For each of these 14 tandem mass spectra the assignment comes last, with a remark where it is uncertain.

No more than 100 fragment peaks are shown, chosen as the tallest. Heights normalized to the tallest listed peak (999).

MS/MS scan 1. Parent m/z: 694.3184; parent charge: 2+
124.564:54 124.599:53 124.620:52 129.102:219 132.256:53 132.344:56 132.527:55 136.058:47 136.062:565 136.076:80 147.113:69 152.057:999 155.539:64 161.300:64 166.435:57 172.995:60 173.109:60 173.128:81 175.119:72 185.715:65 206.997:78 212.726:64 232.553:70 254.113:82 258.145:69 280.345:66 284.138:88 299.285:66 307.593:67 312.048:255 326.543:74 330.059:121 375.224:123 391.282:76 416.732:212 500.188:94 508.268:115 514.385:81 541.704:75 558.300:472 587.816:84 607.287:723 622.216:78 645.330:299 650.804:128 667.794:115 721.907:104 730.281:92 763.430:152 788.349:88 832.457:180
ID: no peptide assigned

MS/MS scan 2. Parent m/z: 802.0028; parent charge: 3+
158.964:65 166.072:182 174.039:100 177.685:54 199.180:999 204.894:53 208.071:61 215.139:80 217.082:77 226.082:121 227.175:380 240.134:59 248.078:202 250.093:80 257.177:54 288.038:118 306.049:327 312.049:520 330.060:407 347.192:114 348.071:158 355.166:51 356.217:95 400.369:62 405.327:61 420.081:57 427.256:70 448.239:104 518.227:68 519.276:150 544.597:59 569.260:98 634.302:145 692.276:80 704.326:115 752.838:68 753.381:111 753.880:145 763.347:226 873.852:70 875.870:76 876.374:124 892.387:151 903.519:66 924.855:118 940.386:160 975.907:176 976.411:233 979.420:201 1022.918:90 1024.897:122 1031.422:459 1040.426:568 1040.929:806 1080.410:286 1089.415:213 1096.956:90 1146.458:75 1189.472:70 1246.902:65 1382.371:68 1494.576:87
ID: LIEAEKEGGSES(+79.97)DSEEDATAEK [50%] or LIEAEKEGGS(+79.97)ESDSEEDATAEK [45%]
Interpreted peaks, taking the likeliest candidate:
199.180 a2
217.082 int SE
227.175 b2
347.192 y3
356.217 b3
427.256 b4
448.239 y4
519.276 y5
634.302 y6
763.347 y7
875.870 y17-H3PO4++
876.374 y17-H3PO4++ isotope
892.387 y8
924.855 y17++
940.386 y18-H3PO4++
975.907 y19-H3PO4++
976.411 y19-H3PO4++ isotope
979.420 y9
1024.897 y19++
1040.426 y20-H3PO4++
1040.929 y20-H3PO4++ isotope
1080.410 y20-H2O++
1089.415 y20++

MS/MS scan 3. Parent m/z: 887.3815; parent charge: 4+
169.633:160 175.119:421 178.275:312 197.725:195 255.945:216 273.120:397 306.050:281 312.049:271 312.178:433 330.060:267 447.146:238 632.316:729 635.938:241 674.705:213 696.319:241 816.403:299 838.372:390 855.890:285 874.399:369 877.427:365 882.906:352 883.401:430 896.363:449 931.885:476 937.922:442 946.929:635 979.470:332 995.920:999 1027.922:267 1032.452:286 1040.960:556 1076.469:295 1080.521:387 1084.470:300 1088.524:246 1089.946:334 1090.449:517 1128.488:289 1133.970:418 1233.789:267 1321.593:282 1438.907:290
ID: unknown

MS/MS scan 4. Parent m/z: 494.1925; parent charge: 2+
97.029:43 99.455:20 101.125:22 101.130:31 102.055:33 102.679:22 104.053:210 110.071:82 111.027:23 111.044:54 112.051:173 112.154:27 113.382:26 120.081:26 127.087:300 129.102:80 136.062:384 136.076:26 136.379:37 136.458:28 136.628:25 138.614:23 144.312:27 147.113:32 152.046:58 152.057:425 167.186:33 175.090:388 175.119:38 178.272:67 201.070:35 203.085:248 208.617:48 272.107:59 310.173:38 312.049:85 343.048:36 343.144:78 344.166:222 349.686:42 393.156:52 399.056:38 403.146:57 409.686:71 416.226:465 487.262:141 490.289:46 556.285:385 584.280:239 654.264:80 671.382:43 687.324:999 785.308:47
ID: unassigned

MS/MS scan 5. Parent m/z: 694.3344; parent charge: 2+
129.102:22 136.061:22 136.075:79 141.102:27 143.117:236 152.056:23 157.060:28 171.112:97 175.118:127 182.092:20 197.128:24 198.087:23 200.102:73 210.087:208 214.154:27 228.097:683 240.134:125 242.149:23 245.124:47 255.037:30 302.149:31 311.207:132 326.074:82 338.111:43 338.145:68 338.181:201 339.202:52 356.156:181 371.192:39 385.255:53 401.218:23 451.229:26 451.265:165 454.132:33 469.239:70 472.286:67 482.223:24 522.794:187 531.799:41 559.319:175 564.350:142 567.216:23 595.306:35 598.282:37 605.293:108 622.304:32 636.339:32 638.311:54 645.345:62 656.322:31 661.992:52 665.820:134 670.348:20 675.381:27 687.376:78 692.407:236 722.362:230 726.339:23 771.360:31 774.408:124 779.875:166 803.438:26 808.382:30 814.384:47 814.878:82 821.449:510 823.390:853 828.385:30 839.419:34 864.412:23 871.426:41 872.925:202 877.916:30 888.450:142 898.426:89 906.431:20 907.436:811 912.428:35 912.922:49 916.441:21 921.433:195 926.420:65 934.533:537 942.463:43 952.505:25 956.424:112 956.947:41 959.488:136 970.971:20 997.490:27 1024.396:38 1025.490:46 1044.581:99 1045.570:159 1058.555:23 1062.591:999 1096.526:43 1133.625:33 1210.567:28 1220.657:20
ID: S(+79.97)SAQLEQLLYR [85%] or SS(+79.97)AQLEQLLYR [10%]
Formula: C57H95N16O22P | Order not shown by the fragments: none
Interpreted peaks, taking the likeliest candidate:
136.075 Imm-Y
157.060 b2-H3PO4
175.118 y1
200.102 int AQ
214.154 int QL-CO
228.097 b3-H3PO4
242.149 int QL
255.037 b2
326.074 b3
338.181 y2
356.156 b4-H3PO4
371.192 int QLE
451.265 y3
454.132 b4
469.239 b5-H3PO4
522.794 y8-H2O++
531.799 y8++
564.350 y4
567.216 b5
598.282 b6-H3PO4
645.345 p-H3PO4++
675.381 y5-NH3
692.407 y5
726.339 b7-H3PO4
803.438 y6-H2O
821.449 y6
839.419 b8-H3PO4
934.533 y7
952.505 b9-H3PO4
1044.581 y8-H2O
1045.570 y8-NH3
1062.591 y8
1133.625 y9
1220.657 y10

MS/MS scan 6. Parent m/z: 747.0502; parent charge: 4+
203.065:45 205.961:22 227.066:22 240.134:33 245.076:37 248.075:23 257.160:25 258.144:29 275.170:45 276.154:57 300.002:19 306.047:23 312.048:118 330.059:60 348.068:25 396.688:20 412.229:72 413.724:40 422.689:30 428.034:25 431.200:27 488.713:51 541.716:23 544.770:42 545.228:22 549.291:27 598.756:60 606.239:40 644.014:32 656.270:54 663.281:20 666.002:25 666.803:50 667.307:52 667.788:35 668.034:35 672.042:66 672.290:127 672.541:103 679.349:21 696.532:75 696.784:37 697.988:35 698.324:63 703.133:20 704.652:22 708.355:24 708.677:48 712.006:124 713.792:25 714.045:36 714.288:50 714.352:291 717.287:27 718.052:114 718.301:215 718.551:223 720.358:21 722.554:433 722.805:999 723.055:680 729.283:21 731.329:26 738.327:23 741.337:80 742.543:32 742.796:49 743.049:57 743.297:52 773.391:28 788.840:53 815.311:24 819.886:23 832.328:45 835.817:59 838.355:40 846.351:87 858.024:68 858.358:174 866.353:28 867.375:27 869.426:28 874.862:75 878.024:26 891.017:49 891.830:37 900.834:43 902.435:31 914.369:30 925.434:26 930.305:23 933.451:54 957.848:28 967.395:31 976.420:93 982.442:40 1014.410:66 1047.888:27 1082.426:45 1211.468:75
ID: SDIPRKEFDEDEDDGYDS(+79.97)NEHHQK [99%]
Formula: C120H174N35O53P | Order not shown by the fragments: S1-D2, I3-E7, F8-D9, E10-D11, Y16-S18, N19-E20, Q23-K24
Interpreted peaks:
203.065 b2
257.160 y2-H2O
258.144 y2-NH3
275.170 y2
276.154 b7+++
396.688 y6++
412.229 y3
413.724 b7++
431.200 y7-H3PO4++
488.713 y8-H3PO4++
544.770 b9++
549.291 y4
598.756 y10-H3PO4++
656.270 y11-H3PO4++
666.803 b11++
667.307 b11++ isotope
696.532 y22++++
696.784 y22++++ isotope
722.554 p-H3PO4++++
722.805 b12-NH3++
731.329 b12++
742.543 p-H2O++++
742.796 p-NH3++++
743.049 p-NH3++++ isotope
743.297 p-NH3++++ 2nd isotope
773.391 int PRKEFD
788.840 b13++
835.817 y14-H3PO4++
846.351 b14++
866.353 b15-NH3++
874.862 b15++
957.848 y16-H3PO4++
976.420 y8-H3PO4

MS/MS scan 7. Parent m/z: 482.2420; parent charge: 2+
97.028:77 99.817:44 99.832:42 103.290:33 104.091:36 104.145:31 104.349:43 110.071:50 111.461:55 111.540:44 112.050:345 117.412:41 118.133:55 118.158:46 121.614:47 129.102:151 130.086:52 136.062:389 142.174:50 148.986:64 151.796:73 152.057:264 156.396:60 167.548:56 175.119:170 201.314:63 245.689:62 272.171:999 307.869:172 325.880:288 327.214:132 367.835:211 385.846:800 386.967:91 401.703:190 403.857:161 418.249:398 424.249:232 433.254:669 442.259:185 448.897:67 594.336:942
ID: no reliable match

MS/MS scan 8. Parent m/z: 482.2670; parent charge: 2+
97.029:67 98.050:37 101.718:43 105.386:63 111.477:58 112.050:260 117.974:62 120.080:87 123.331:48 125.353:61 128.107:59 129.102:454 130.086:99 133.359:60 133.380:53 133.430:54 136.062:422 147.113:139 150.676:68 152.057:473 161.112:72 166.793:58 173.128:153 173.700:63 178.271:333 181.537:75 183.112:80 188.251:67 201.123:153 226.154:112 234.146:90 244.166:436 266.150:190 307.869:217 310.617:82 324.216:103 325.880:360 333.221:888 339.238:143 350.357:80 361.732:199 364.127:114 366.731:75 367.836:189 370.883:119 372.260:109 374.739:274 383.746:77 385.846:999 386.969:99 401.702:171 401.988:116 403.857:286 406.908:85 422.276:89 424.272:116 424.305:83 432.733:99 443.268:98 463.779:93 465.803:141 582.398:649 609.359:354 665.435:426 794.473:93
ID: VTT(+79.97)PLKPK [99%]
Formula: C41H75N10O14P | Order not shown by the fragments: P4-L5
Interpreted peaks:
129.102 y1-H2O
130.086 y1-NH3
147.113 y1
173.128 a2
183.112 b2-H2O
201.123 b2
226.154 y2-H2O
244.166 y2
333.221 y6-H3PO4++
339.238 int PLK
364.127 b3-H2O
372.260 y3
383.746 y7-H3PO4++
432.733 y7++
582.398 y5
665.435 y6-H3PO4

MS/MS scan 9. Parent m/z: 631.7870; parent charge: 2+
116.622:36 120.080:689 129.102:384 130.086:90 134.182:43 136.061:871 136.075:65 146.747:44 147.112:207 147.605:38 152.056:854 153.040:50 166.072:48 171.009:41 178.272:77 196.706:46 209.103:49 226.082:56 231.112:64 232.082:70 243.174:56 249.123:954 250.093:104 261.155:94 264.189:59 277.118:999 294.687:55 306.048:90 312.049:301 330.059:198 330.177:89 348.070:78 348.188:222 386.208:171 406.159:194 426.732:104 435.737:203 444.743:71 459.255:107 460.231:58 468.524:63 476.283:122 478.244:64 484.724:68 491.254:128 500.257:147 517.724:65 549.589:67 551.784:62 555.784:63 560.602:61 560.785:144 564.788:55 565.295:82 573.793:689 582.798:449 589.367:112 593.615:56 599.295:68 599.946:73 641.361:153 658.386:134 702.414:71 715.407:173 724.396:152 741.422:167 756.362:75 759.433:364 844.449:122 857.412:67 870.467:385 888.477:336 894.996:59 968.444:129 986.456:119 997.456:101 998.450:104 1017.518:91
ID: FEETS(+79.97)LKSNK [99%]
Formula: C51H84N13O22P | Order not shown by the fragments: F1-E2
Interpreted peaks:
120.080 Imm-F
129.102 y1-H2O
130.086 y1-NH3
147.112 y1
249.123 a2
261.155 y2
277.118 b2
330.177 y3-H2O
348.188 y3
406.159 b3
444.743 y8-H3PO4++
459.255 y4-NH3
476.283 y4
484.724 y8-H2O++
582.798 p-H3PO4++
589.367 y5
658.386 y6-H3PO4
756.362 y6
759.433 y7-H3PO4
857.412 y7
888.477 y8-H3PO4
968.444 y8-H2O
986.456 y8
1017.518 y9-H3PO4

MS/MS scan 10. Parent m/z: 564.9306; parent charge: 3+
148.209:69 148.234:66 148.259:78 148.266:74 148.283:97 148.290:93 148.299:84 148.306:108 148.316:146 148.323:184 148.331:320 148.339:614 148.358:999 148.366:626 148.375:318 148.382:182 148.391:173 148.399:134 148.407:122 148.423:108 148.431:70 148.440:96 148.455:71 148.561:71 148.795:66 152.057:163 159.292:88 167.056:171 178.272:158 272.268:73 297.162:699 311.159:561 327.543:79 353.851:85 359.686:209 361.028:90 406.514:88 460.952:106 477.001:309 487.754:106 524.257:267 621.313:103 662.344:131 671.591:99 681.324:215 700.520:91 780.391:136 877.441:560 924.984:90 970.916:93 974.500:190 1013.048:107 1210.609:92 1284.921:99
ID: no confident match

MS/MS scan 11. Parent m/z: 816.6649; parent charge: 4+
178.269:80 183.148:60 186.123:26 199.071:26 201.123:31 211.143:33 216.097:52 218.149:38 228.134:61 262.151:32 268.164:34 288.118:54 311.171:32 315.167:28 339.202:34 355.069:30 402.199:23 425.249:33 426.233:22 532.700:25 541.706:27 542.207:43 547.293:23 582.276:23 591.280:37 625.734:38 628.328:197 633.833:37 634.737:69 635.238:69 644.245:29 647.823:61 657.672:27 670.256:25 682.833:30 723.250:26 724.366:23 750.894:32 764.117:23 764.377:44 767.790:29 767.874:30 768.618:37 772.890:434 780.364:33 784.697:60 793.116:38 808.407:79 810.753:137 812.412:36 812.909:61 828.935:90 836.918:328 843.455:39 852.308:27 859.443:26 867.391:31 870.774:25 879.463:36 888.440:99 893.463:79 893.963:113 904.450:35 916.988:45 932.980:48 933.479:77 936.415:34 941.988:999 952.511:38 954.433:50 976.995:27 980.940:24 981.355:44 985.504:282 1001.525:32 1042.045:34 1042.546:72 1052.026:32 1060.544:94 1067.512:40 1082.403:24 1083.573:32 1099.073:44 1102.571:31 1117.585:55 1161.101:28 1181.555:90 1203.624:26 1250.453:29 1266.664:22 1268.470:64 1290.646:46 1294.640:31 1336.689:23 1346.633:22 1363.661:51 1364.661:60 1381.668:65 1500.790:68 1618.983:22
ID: KNSIS(+79.97)GLSSLNLSPLGAPGNSSVNVKDRESR [70%] or KNS(+79.97)ISGLSSLNLSPLGAPGNSSVNVKDRESR [25%]
Interpreted peaks, taking the likeliest candidate:
183.148 int PL-CO
201.123 int SI
211.143 int PL
228.134 int LN
262.151 y2
268.164 int PLG
315.167 int NSI
339.202 int PLGA
402.199 int SSLN
425.249 b4-H2O
547.293 y4
582.276 b11-H2O++
591.280 b11++
628.328 y18+++
647.823 b12++
682.833 b13-NH3++
724.366 y13++
764.377 y14-NH3++
772.890 y14++
780.364 b7
808.407 y15++
812.412 p-NH3++++
836.918 y16++
867.391 b8
893.463 y17++
893.963 y17++ isotope
932.980 y18-H2O++
933.479 y18-NH3++
936.415 b9-H2O
941.988 y18++
954.433 b9
976.995 y19-NH3++
985.504 y19++
1042.045 y20++
1042.546 y20++ isotope
1067.512 b10
1083.573 b11-H3PO4
1099.073 y21++
1181.555 b11
1294.640 b12
1363.661 b13-H2O
1364.661 b13-H2O isotope
1381.668 b13

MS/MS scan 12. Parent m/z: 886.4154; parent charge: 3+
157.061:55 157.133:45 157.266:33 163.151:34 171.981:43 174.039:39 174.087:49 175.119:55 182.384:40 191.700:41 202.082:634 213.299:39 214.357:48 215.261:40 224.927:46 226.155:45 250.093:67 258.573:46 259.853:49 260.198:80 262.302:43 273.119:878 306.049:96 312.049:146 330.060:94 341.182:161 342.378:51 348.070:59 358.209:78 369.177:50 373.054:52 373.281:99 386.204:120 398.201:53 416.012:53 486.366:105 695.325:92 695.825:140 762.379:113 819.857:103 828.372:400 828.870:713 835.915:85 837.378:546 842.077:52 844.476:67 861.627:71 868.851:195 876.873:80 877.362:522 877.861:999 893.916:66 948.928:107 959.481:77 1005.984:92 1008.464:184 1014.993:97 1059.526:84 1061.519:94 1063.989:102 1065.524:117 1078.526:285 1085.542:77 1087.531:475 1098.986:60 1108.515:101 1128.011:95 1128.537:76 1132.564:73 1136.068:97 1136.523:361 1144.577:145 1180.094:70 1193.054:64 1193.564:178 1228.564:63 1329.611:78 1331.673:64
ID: unassigned

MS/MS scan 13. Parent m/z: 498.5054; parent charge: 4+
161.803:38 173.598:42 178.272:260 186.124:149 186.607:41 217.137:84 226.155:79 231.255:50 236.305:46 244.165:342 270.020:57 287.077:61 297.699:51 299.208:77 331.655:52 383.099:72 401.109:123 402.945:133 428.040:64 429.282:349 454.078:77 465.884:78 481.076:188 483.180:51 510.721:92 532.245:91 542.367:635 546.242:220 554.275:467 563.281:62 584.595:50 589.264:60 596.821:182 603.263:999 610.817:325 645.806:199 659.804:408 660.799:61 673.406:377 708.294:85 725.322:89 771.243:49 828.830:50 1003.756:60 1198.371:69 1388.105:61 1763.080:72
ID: not identified

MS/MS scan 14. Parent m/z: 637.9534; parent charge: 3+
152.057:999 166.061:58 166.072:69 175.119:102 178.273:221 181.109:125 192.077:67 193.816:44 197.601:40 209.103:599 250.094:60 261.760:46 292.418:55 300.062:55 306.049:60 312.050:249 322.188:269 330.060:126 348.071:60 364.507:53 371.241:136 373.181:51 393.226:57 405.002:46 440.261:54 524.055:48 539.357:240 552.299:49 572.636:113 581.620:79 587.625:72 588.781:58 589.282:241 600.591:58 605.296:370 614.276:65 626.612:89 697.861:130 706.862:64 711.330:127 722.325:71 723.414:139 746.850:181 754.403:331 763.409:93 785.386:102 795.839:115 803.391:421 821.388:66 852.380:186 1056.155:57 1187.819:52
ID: AHLASNSSRS(+79.97)PSVS(+79.97)PVR [65%] or AHLASNSS(+79.97)RSPSVS(+79.97)PVR [10%] or AHLASNS(+79.97)SRSPSVS(+79.97)PVR [10%] or AHLAS(+79.97)NSSRSPSVS(+79.97)PVR [5%]
Interpreted peaks, taking the likeliest candidate:
175.119 y1
181.109 a2
209.103 b2
322.188 b3
371.241 y3
393.226 b4
440.261 y4-H3PO4
605.296 p-H3PO4+++
614.276 y16+++
711.330 y13-H3PO4++
722.325 b14-H3PO4++
723.414 y7-H3PO4
746.850 y14-H3PO4++
795.839 y14++
821.388 y7
852.380 y15++

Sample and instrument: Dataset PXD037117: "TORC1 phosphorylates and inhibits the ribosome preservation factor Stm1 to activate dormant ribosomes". Organisms in this study: Saccharomyces cerevisiae and Homo sapiens. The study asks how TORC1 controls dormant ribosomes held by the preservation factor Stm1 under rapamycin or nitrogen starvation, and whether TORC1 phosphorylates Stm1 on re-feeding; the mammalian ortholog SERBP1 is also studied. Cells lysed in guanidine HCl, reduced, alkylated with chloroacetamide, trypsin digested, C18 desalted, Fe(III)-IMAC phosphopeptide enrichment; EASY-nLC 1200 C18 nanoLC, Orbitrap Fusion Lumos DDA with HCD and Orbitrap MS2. Run on Orbitrap Fusion Lumos.